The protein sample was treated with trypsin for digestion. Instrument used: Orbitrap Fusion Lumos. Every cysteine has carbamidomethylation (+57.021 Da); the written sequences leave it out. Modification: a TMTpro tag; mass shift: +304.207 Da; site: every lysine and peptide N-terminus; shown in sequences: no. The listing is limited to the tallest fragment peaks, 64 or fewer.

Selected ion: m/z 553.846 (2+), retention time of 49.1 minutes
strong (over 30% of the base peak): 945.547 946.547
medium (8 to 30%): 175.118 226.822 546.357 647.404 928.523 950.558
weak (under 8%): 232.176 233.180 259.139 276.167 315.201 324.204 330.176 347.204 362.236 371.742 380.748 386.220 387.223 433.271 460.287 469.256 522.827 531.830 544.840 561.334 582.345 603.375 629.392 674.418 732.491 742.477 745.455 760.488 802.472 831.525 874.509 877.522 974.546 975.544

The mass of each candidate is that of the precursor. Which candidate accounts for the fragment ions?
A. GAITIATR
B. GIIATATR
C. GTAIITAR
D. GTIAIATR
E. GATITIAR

A fits best. How many b and y ions does each candidate match? 13 for A, 7 for B, 7 for C, 9 for D and 7 for E.

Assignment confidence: secure
Annotated peaks:
y1: 175.118
y2: 276.167
y3: 347.204
y4: 460.287
y5: 561.334
y6: 674.418
y7: 745.455
b1: 362.236
b2: 433.271
b3: 546.357
b4: 647.404
b5: 760.488
b6: 831.525
y2-17: 259.139
y3-17: 330.176
b4-18: 629.392
b5-18: 742.477
a5: 732.491
prec-18(2+): 544.840
TIAT internal: 387.223